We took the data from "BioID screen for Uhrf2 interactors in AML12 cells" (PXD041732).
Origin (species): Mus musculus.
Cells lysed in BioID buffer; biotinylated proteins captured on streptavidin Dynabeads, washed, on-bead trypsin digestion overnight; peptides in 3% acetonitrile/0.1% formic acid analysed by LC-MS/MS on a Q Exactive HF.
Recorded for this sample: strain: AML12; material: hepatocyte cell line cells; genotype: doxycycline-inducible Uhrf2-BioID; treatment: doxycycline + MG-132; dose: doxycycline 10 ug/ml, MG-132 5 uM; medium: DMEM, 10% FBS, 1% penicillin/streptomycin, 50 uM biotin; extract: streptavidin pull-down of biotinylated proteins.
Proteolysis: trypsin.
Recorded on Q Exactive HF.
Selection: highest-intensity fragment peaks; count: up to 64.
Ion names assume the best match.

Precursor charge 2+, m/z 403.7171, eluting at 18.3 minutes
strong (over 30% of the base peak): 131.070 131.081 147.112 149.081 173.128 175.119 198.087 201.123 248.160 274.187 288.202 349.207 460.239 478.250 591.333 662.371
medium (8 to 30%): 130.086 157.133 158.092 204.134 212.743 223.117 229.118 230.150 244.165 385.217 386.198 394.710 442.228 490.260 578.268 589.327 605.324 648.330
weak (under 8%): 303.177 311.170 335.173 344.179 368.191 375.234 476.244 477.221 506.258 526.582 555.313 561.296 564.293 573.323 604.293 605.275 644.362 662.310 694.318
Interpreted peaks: y_1 +K = 147.11, y_2 +T = 248.16, y_3 +T = 349.21, y_4 +E = 478.25, y_5 +L = 591.33, y_6 +A = 662.37, y_1-NH3 = 130.09, y_2-H2O = 230.15, y_4-H2O = 460.24, y_5-H2O = 573.32, y_6-H2O = 644.36, b_3-H2O = 198.09, b_4-H2O = 311.17, prec-H2O 2+ = 394.71, internal-LET = 344.18
Proposed peptide: GSALETTK
Confidence: 0.99
Lower-ranked matches: n/a
Molecular formula: C33H59N9O14 | Monoisotopic mass: 805.4181 Da | Explained intensity: 42% | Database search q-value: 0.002 | From protein: Probable JmjC domain-containing histone demethylation protein 2C (Jmjd1c, Q69ZK6) | Neutral mass: 805.420 Da | Residues whose order the peaks leave open: G1-S2